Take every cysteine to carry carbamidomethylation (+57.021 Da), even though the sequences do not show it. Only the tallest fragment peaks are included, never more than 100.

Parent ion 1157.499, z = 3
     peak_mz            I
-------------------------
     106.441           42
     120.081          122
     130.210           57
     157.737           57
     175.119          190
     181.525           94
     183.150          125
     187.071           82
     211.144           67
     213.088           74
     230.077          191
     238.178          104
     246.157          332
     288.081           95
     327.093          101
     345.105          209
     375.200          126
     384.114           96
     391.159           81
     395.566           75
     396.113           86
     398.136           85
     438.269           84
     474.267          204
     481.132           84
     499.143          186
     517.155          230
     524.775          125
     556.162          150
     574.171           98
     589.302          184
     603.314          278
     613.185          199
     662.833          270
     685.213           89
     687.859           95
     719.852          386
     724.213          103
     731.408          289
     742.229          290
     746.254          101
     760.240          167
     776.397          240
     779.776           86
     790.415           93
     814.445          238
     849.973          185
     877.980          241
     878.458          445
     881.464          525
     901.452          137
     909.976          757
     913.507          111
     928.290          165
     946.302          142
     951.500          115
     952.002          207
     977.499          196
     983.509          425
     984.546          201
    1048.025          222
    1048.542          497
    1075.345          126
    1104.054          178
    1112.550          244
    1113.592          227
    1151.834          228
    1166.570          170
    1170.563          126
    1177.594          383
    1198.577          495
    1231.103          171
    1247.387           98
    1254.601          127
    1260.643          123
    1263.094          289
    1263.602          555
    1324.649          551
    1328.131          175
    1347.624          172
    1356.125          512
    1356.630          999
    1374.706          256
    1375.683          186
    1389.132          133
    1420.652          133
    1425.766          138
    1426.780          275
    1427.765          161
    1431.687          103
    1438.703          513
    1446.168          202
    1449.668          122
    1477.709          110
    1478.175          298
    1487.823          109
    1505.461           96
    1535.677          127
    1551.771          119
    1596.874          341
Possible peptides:
  GGDDGDGGEGEEGDEEFGPLLNFEAVM(ox)KEVEAR (confidence 99%)
PTMs: oxidation on M27
Calculated mass: 3469.4740 Da
Explained intensity: 76%
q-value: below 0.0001
From protein: Retention in endoplasmic reticulum protein 1 (KIW84_057145, A0A9D5ANF8)
Protein's organism: Pisum sativum
Precursor neutral mass: 3469.475 Da
Fragment annotation: 120.081 (immonium F), 175.119 (y(1)), 183.150 (int. PL-CO), 187.071 (int. GE), 211.144 (int. PL), 230.077 (b(3)), 246.157 (y(2)), 288.081 (int. GDD), 327.093 (b(4)-H2O), 345.105 (b(4)), 375.200 (y(3)), 384.114 (b(5)-H2O), 391.159 (int. NFE), 438.269 (int. PLLN), 474.267 (y(4)), 499.143 (b(6)-H2O), 517.155 (b(6)), 524.775 (y(9)++), 556.162 (b(7)-H2O), 574.171 (b(7)), 589.302 (y(10)++), 603.314 (y(5)), 613.185 (b(8)-H2O), 662.833 (y(11)++), 687.859 (y(12)-CH4SO++), 719.852 (y(12)++), 731.408 (y(6)), 742.229 (b(9)-H2O), 760.240 (b(9)), 776.397 (y(13)++), 814.445 (y(7)-CH4SO), 877.980 (y(16)-CH4SO++), 881.464 (y(15)++), 901.452 (y(16)-NH3++), 909.976 (y(16)++), 913.507 (y(8)-CH4SO), 928.290 (b(11)-H2O), 946.302 (b(11)), 977.499 (y(8)), 983.509 (y(17)++), 984.546 (y(9)-CH4SO), 1048.025 (y(18)++), 1048.542 (y(9)), 1075.345 (b(12)), 1104.054 (y(19)-NH3++), 1112.550 (y(19)++), 1113.592 (y(10)-CH4SO), 1151.834 (precursor-NH3+++), 1166.570 (y(21)-CH4SO++), 1177.594 (y(10)), 1198.577 (y(21)++), 1231.103 (y(22)-CH4SO++), 1247.387 (b(14)), 1254.601 (y(22)-NH3++), 1263.094 (y(22)++), 1263.602 (y(22)++ isotope), 1324.649 (y(11)), 1347.624 (y(24)-NH3++), 1356.125 (y(24)++), 1356.630 (y(24)++ isotope), 1374.706 (y(12)-CH4SO), 1420.652 (y(25)++), 1438.703 (y(12)), 1505.461 (b(16)), 1551.771 (y(13))

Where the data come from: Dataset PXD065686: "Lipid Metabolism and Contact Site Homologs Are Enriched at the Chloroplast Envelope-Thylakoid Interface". Biological source: Lathyrus oleraceus. Sample conditions: material: chloroplast membrane fraction; extract: sucrose gradient membrane fraction, in-gel tryptic digest. Proteins were subjected to digestion with trypsin. What were the spectra measured on? Orbitrap Eclipse.